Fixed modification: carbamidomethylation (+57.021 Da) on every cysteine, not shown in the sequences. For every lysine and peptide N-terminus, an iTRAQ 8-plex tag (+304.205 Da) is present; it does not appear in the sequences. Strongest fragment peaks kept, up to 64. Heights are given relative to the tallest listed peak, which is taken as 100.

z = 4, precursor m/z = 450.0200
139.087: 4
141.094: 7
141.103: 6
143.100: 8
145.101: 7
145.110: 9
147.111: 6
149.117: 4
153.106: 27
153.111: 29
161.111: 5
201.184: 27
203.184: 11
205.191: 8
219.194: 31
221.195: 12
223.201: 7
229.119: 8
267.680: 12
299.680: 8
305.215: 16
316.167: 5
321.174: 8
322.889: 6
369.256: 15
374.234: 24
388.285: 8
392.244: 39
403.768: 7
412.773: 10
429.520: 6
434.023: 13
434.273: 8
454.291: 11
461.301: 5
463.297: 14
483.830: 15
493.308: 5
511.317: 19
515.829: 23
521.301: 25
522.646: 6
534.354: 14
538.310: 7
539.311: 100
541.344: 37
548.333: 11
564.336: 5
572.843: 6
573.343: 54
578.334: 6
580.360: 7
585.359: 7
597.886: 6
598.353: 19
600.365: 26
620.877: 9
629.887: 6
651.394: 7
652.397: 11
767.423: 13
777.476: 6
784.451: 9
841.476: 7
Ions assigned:
598.353 → y2 +M[Oxidation]K
299.680 → y2^2
515.829 → y3^2 +K
573.343 → y4^2 +D
629.887 → y5^2 +I
392.244 → b1 +S
539.311 → b2 +F
652.397 → b3 +I
767.423 → b4 +D
600.365 → b5^2 +K
534.354 → y2-64
267.680 → y2-64^2
483.830 → y3-64^2
541.344 → y4-64^2
564.336 → y4-18^2
597.886 → y5-64^2
620.877 → y5-18^2
521.301 → b2-18
511.317 → a2
434.023 → p-64^4
305.215 → intact tag
434.273 → p-64^4 isotope
Putative peptide: SFIDKM[Oxidation]K (99%)
Precursor error: -7.0 ppm | Intensity explained: 53%

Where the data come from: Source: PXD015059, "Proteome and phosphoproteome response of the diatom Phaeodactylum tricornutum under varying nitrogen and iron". Biological source: Phaeodactylum tricornutum. Recorded for this sample: material: cells; fraction: fraction 1. Tandem mass spectra were obtained on LTQ Orbitrap Velos.